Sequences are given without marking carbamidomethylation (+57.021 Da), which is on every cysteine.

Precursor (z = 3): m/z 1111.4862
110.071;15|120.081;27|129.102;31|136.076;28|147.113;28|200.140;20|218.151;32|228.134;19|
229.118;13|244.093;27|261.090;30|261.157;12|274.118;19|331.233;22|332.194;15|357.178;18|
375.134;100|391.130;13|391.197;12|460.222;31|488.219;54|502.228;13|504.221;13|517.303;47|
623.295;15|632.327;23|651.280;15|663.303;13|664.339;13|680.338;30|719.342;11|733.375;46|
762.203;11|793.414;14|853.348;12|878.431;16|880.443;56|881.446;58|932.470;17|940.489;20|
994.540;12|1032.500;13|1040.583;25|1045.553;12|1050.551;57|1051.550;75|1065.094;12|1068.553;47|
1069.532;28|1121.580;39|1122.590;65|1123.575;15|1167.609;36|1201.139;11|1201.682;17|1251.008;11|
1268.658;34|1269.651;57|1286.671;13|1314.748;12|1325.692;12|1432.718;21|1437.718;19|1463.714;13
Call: SWLDDACLAGQSCEDDDQVVGAFLGYQANK
Est. probability: 0.90
Monoisotopic mass: 3331.4398 Da | Precursor error: -0.9 ppm | Share of listed intensity explained: 20% | Bonds covered: 10 of 29 | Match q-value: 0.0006 | Protein: Outer membrane protein OmpA (VC_2213, H9L4R9) | Observed mass: 3331.437 Da
What each peak is:
120.08	imm F
129.10	y1-H2O
136.08	imm Y
147.11	y1
261.16	y2
274.12	b2
332.19	y3
502.23	b4
663.30	y6-NH3
680.34	y6
793.41	y7
940.49	y8
1068.55	y10
1167.61	y11

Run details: Source organism: Vibrio cholerae O1 biovar El Tor str. N16961. Recorded for this sample: strain: N16961; material: membrane fraction; fraction: gel band 10. The peptides result from digestion with trypsin. Instrument of acquisition: Orbitrap Fusion Lumos.